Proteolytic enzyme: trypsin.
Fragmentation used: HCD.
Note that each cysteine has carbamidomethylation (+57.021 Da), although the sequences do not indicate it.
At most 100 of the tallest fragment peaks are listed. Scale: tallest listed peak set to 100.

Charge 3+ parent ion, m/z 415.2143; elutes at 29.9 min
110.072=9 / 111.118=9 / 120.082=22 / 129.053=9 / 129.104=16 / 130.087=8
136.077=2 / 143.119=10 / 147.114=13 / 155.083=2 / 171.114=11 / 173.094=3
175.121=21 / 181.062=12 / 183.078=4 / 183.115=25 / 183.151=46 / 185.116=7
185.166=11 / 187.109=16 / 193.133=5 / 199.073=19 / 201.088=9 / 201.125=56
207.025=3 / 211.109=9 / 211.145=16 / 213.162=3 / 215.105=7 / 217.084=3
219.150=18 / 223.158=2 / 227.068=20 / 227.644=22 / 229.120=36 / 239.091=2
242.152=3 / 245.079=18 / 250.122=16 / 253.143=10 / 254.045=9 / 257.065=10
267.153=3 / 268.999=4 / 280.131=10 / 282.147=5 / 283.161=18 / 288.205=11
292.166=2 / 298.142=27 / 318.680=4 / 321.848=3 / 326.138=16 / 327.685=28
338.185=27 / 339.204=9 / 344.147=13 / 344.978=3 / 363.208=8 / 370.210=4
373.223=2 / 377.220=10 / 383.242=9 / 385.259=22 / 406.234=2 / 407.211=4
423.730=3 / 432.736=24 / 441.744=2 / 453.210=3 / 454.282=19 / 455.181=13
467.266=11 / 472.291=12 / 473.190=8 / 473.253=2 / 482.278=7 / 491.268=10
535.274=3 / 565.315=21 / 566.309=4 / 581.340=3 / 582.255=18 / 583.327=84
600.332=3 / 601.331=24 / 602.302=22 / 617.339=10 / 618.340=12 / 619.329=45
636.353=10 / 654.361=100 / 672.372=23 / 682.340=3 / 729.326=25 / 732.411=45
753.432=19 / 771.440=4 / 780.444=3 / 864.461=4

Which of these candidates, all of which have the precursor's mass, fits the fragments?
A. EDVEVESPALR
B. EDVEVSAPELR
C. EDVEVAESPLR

Option C, EDVEVAESPLR.

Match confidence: near certain, 99%
Explained peaks: [(175.12, "y1"), (193.13, "y3(2+)"), (217.08, "a2"), (227.07, "b2-18"), (227.64, "y4-18(2+)"), (245.08, "b2"), (288.21, "y2"), (292.17, "y5-18(2+)"), (326.14, "b3-18"), (327.69, "y6-18(2+)"), (344.15, "b3"), (377.22, "y7-18(2+)"), (385.26, "y3"), (441.74, "y8-18(2+)"), (454.28, "y4-18"), (455.18, "b4-18"), (472.29, "y4"), (473.19, "b4"), (583.33, "y5-18"), (601.33, "y5"), (654.36, "y6-18"), (672.37, "y6"), (753.43, "y7-18"), (771.44, "y7")]